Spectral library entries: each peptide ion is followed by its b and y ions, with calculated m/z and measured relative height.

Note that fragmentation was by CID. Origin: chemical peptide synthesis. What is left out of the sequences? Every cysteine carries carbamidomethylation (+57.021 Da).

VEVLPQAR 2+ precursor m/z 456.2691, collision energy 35
229.118	57	b_2
236.137	1	y_4^2
328.187	33	b_3
342.214	5	y_6^2
374.215	1	y_3
406.735	2	y_7^2
441.271	45	b_4
471.267	88	y_4
584.352	37	y_5
683.420	100	y_6
737.419	1	b_7
812.462	3	y_7

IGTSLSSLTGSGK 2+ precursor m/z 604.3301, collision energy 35
204.134	1	y_2
272.160	4	b_3
291.166	2	y_3
348.188	7	y_4
359.193	6	b_4
425.237	1	y_9^2
449.235	11	y_5
472.277	10	b_5
519.277	19	y_11^2
547.788	9	y_12^2
559.309	3	b_6
562.320	8	y_6
646.341	1	b_7
649.352	22	y_7
736.384	100	y_8
759.425	3	b_8
849.468	27	y_9
860.472	2	b_9
936.500	17	y_10
1037.547	4	y_11
1061.547	2	b_12
1094.569	8	y_12

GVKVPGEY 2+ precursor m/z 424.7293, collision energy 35
157.097	18	b_2
182.081	49	y_1
285.192	7	b_3
311.124	3	y_2
334.192	7	b_7^2
346.684	3	y_6^2
368.145	5	y_3
384.261	54	b_4
396.219	27	y_7^2
465.198	63	y_4
481.313	5	b_5
538.335	5	b_6
564.266	16	y_5
667.377	100	b_7
692.361	86	y_6

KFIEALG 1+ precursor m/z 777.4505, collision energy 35
389.203	7	y_4
502.287	4	y_5
518.297	8	b_4
589.334	28	b_5
649.356	1	y_6
702.419	100	b_6

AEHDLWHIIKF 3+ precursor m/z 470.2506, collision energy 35
166.086	26	y_1
201.087	15	b_2
260.678	2	y_4^2
294.181	19	y_2
329.208	24	y_5^2
338.146	9	b_3
376.672	6	b_6^2
407.265	20	y_3
422.247	17	y_6^2
445.201	70	b_7^2
453.173	28	b_4
478.789	9	y_7^2
501.743	41	b_8^2
520.349	33	y_4
536.303	33	y_8^2
558.285	20	b_9^2
566.257	11	b_5
604.832	100	y_9^2
622.333	35	b_10^2
657.408	13	y_5
669.354	4	y_10^2
752.336	11	b_6
843.488	2	y_6
889.395	4	b_7
956.572	2	y_7
1002.479	6	b_8
1115.563	6	b_9